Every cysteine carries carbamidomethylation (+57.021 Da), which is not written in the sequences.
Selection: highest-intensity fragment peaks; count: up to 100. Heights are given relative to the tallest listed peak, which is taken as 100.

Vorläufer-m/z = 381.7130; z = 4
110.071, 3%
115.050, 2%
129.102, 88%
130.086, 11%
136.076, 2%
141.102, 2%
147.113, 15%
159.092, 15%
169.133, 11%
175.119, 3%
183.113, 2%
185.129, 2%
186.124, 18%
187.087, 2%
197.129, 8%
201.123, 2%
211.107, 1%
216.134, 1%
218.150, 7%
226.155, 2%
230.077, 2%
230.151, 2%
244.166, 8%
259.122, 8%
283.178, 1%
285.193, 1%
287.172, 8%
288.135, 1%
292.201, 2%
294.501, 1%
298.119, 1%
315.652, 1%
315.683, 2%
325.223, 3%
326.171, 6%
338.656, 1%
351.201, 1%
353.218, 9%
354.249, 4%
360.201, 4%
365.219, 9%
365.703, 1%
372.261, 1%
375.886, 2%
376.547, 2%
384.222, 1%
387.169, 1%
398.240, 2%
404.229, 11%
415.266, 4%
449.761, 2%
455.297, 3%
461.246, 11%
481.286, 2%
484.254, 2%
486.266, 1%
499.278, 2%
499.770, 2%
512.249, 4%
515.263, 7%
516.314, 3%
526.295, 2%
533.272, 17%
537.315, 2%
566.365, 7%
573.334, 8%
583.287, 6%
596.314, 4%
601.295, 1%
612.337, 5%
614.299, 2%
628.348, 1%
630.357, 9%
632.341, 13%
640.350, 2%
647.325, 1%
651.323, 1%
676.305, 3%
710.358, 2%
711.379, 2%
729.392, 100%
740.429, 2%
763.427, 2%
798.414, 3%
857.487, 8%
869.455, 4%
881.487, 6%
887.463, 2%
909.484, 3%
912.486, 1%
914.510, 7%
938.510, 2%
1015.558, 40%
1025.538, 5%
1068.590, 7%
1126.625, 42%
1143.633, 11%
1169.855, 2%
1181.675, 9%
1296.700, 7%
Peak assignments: y1 (147.113), y2 (244.166), y3 (372.261), y4^2 (230.151), y5 (516.314), y6 (573.334), y6^2 (287.172), y7 (630.357), y7^2 (315.683), y8^2 (351.201), y10 (912.486), y11 (1068.590), y12 (1181.675), y13 (1296.700), b11^2 (533.272), y1-H2O (129.102), y1-NH3 (130.086), y2-H2O (226.155), y3-H2O (354.249), y9-NH3 (798.414), b2-NH3 (211.107)
Match: LNDLRPNAGGGSKPK
Certainty: confident, 99%
Modifications: none
Explained intensity: 30%
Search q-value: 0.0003
Observed mass: 1522.823 Da
Residues whose order the peaks leave open: L1-N2, P6-N7

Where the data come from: Enzymatic digestion was performed using trypsin. Spectrometer: Orbitrap Exploris 480.